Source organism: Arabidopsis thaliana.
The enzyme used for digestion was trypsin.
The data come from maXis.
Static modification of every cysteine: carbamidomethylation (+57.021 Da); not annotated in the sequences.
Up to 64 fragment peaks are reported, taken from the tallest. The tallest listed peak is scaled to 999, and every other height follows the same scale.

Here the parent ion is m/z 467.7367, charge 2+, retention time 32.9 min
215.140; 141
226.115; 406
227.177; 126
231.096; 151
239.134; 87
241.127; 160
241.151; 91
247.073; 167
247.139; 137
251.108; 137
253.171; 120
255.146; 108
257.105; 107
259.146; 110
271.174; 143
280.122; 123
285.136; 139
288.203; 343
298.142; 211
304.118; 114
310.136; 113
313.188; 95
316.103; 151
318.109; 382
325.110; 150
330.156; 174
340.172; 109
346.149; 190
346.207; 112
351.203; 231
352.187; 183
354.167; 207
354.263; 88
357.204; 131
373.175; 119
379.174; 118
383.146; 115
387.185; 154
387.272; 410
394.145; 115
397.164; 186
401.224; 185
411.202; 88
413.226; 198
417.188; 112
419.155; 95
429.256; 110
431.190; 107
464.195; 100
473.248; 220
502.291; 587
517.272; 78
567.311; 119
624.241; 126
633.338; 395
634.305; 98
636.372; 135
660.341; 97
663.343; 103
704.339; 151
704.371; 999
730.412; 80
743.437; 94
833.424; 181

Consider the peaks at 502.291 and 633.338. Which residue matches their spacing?
The difference is 131.047, which corresponds to methionine (M), residue mass 131.040.

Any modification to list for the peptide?
No, none to report.

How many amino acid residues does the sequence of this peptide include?
The peptide is 8 residues long.

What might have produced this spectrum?
TEAMDVLR
Chance of being right: 0.99

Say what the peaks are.
b2 (231.096), y2-NH3 (271.174), y2 (288.203), int AMD (318.109), y3 (387.272), y4 (502.291), y5 (633.338), y6 (704.371), y7 (833.424)

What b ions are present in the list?
b2.

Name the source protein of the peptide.
Polyadenylate-binding protein 8 (PAB8, Q9FXA2), residues 639 to 646 (not unique: other genes encoding it, 3).

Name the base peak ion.
For m/z 704.371, the assignment is y6: the last 6 residues (AMDVLR), charge 1+.

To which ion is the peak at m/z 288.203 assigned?
Peak at m/z 288.203, assigned y2: the last 2 residues (LR), charge 1+.